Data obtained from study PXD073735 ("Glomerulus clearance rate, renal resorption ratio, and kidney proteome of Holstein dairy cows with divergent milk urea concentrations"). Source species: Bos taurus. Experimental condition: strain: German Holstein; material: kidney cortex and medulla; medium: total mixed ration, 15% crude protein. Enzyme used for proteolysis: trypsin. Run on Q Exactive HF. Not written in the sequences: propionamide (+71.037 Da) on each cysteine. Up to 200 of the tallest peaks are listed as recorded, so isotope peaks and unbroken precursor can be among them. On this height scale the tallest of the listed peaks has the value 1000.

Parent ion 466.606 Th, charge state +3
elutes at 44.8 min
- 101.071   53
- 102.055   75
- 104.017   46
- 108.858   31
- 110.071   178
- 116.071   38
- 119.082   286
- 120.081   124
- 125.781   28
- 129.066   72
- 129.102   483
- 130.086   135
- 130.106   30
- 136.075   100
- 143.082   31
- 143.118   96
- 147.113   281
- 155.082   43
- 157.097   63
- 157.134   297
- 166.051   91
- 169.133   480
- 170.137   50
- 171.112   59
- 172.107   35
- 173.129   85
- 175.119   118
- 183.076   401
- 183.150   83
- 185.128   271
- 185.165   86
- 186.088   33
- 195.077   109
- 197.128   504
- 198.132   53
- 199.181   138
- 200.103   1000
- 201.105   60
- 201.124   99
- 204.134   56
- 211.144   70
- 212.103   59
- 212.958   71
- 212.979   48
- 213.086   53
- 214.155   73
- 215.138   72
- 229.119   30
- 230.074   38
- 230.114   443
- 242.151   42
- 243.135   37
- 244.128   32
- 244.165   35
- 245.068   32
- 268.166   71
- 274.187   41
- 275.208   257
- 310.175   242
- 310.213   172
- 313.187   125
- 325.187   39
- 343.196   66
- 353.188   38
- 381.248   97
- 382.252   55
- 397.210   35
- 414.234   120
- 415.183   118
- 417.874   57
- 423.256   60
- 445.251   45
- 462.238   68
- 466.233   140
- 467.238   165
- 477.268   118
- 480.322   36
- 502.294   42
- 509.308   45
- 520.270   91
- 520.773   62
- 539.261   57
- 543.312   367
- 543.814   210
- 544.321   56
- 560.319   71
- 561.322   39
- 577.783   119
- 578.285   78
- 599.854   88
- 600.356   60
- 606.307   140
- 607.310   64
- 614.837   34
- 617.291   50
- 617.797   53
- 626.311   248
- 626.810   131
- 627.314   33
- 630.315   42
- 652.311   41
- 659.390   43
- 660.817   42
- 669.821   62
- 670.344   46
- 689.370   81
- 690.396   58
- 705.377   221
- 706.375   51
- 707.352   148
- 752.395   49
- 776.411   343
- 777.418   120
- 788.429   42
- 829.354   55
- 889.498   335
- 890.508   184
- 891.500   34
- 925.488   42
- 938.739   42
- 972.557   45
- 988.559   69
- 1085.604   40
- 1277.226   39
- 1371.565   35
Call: AQIPVIAVESDKK
Confidence: firm
Other contenders: none in contention
Formula: C62H108N16O20 | Monoisotopic mass: 1396.7926 Da | Share of listed intensity explained: 41% | Backbone bonds with an ion: 10 of 12 | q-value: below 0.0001 | Order not fixed by the main ion series: A1-Q2, S10-D11
Fragment annotation:
y1: 147.113
y2: 275.208
y4: 477.268
y5: 606.307
y6: 705.377
y6^2: 353.188
y7: 776.411
y8: 889.498
y8^2: 445.251
y9: 988.559
y10^2: 543.312
y11^2: 599.854
b2: 200.103
b3: 313.187
b5: 509.308
y1-H2O: 129.102
y1-NH3: 130.086
b2-NH3: 183.076
a2: 172.107
internal-IPV: 310.213
internal-PVIA: 381.248
Imm-Q: 101.071
Imm-E: 102.055
y1-H2O 13C: 130.106
b2 13C: 201.105
internal-PVIA 13C: 382.252
y10^2 13C: 543.814
y10^2 13C2: 544.321
y11^2 13C: 600.356
y5 13C: 607.310
y6 13C: 706.375
y7 13C: 777.418
y8 13C: 890.508